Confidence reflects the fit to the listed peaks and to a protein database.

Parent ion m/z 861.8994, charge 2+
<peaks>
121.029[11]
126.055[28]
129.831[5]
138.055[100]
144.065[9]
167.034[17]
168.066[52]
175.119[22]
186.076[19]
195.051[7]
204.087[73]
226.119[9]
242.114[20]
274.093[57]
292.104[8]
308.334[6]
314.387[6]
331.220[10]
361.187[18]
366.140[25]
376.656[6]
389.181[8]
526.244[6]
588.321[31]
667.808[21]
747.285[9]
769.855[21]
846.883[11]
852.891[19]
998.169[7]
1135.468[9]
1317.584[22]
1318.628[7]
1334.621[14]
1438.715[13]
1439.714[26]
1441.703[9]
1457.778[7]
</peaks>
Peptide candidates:
1) SPGFPGEYANDQERR (99%)
Elemental formula: C73H107N23O26
Mass error: +4.9 ppm
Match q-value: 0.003
Protein match: Mannan-binding lectin serine protease 2 (MASP2, O00187)
Location: 32-46
Species: Homo sapiens
Neutral mass: 1721.784 Da
Termini: one end was not made by the enzyme
Order not fixed by the main ion series: S1-P2, P5-E7, Y8-D11, Q12-E13
Matched peaks: 175.119 is y1, 331.220 is y2, 588.321 is y4, 526.244 is y8++, 1334.621 is y11, 667.808 is y11++, 769.855 is y13++, 242.114 is b3, 389.181 is b4, 1135.468 is b11, 1317.584 is y11-NH3, 361.187 is a4, 852.891 is precursor-H2O++

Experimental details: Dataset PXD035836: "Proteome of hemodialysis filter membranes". Origin (species): Homo sapiens. Sample details: material: hemodialysis membrane eluate; clinical group: end stage renal disease; treatment: hemodialysis; extract: chaotropic buffer elution; time: day 5; method: Orbitrap Exploris 480 with FAIMS. Enzyme used for proteolysis: trypsin. Precursors were fragmented using HCD.